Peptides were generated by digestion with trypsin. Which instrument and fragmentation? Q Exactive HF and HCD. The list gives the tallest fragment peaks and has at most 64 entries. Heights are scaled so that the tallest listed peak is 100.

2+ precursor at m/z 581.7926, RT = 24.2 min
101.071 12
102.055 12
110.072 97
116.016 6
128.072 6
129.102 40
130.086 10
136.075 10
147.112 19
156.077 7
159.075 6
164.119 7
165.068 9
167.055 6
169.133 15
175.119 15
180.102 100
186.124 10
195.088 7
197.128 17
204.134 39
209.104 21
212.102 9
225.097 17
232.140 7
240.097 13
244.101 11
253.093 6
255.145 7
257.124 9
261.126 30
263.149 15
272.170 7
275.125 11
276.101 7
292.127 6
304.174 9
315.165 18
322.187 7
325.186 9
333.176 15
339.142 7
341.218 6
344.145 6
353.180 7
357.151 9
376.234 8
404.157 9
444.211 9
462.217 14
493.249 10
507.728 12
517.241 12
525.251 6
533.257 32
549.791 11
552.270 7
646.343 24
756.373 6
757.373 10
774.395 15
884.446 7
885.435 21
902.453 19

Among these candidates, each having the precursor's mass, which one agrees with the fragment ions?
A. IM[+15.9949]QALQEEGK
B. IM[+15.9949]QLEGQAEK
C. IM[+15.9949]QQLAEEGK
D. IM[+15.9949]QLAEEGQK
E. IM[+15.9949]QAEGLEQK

The answer is C. Counting the matched b and y ions gives 8 for A, 5 for B, 11 for C, 5 for D and 5 for E.

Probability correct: 99%
Ion assignments: {"y1": 147.11, "y2": 204.13, "y3": 333.18, "y4": 462.22, "y5": 533.26, "y6": 646.34, "y7": 774.40, "y8": 902.45, "y9++": 525.25, "b2": 261.13, "b4": 517.24, "y1-H2O": 129.10, "y1-NH3": 130.09, "y2-H2O": 186.12, "y3-H2O": 315.17, "y4-H2O": 444.21, "y7-NH3": 757.37, "y8-H2O": 884.45, "y8-NH3": 885.44, "y9-CH4SO++": 493.25, "b2-CH4SO": 197.13, "b3-CH4SO": 325.19, "prec-CH4SO++": 549.79, "int M[+15.9949]QQ": 404.16, "imm Q": 101.07, "imm E": 102.06}